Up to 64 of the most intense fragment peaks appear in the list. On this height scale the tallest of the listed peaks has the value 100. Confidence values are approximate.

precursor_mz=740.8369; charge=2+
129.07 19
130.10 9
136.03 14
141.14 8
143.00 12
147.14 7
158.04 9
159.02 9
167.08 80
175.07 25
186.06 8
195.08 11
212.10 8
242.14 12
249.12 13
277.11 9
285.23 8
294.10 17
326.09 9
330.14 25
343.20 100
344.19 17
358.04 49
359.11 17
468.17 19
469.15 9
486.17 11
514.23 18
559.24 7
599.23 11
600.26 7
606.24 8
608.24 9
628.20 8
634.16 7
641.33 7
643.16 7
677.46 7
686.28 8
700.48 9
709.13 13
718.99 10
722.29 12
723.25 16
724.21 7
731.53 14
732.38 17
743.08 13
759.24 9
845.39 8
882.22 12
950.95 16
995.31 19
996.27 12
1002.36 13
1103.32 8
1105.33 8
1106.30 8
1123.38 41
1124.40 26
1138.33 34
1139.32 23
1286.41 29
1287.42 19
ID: H[Carbamidomethyl]YQLC[Carbamidomethyl]YTDPAR
Estimated confidence: 0.80
Next best: [Carbamidomethyl]-HYQLC[Carbamidomethyl]YTDPAR, 0.05
Source protein: Uncharacterized protein (A0A913WSA1) | Position in protein: 46-56 | Taxon: Exaiptasia diaphana
Ions assigned for the leading candidate:
immonium Y: 136.03
y1-NH3: 158.04
a1: 167.08
y1: 175.07
y3-NH3: 326.09
a2: 330.14
y3: 343.20
b2: 358.04
b2 13C: 359.11
b3-H2O: 468.17
b3: 486.17
y5: 559.24
b4: 599.23
y6: 722.29
parent-H2O(2+): 731.53
b5: 759.24
y7: 882.22
y8: 995.31
y8 13C: 996.27
y9: 1123.38
y9 13C: 1124.40
b8: 1138.33
b8 13C: 1139.32
y10: 1286.41
y10 13C: 1287.42

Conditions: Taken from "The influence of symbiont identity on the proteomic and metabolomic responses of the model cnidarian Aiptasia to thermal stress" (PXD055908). The sample was prepared from Exaiptasia diaphana. Sample conditions: material: host tissue fraction (symbionts removed). Proteins were cut into peptides with trypsin. Fragmentation was carried out by HCD, with Orbitrap Fusion Lumos as the instrument. Low-resolution MS/MS; allow 0.5 m/z on fragment masses.